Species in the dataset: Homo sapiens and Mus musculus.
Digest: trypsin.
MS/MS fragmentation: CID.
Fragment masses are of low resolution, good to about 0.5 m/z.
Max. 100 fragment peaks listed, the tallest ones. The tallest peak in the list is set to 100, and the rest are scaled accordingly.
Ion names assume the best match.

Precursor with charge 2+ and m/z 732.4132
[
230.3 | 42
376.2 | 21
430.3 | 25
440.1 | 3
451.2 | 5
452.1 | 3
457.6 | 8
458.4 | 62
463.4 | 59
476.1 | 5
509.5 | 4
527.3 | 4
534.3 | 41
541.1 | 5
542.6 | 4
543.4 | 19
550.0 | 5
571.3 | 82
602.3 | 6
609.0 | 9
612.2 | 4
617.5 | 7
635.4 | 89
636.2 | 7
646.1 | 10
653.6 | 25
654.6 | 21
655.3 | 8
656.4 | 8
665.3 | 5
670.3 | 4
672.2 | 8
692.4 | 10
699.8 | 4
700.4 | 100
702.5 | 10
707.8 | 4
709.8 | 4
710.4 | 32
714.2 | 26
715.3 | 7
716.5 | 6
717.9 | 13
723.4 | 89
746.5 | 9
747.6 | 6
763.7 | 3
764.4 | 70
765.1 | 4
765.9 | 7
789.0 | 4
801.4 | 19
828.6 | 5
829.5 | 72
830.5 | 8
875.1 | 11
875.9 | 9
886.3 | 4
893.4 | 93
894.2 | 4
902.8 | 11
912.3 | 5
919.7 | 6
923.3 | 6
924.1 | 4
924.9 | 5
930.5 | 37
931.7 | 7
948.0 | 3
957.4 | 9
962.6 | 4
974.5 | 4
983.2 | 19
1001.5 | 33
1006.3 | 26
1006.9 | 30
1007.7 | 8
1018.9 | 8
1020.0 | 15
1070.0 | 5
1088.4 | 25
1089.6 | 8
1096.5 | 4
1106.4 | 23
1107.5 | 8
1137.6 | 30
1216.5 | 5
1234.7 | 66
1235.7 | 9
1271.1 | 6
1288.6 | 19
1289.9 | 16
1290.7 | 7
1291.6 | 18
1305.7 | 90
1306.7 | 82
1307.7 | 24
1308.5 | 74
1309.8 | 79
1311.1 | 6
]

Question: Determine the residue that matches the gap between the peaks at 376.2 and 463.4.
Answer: The gap comes to 87.2. The residue that fits is serine (S), residue mass 87.0.

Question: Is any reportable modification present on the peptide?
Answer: Yes, the peptide is modified: a TMT 6/10/11-plex tag on the N-terminus and a TMT 6/10/11-plex tag on K9.

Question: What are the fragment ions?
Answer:
m/z 376.2: y1
m/z 463.4: y2
m/z 534.3: y3
m/z 635.4: y4
m/z 764.4: y5
m/z 893.4: y6
m/z 1006.9: y7
m/z 1137.6: y8
m/z 458.4: b2
m/z 571.3: b3
m/z 700.4: b4
m/z 829.5: b5
m/z 930.5: b6
m/z 1001.5: b7
m/z 1088.4: b8
m/z 746.5: y5-H2O
m/z 430.3: a2
m/z 543.4: a3
m/z 801.4: a5
m/z 723.4: precursor-H2O 2+
m/z 636.2: y4 M+1
m/z 830.5: b5 M+1
m/z 931.7: b6 M+1
m/z 1089.6: b8 M+1

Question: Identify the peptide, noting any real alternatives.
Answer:
1. [TMT6plex]-PMLEETASK[TMT6plex] (confident, 99%)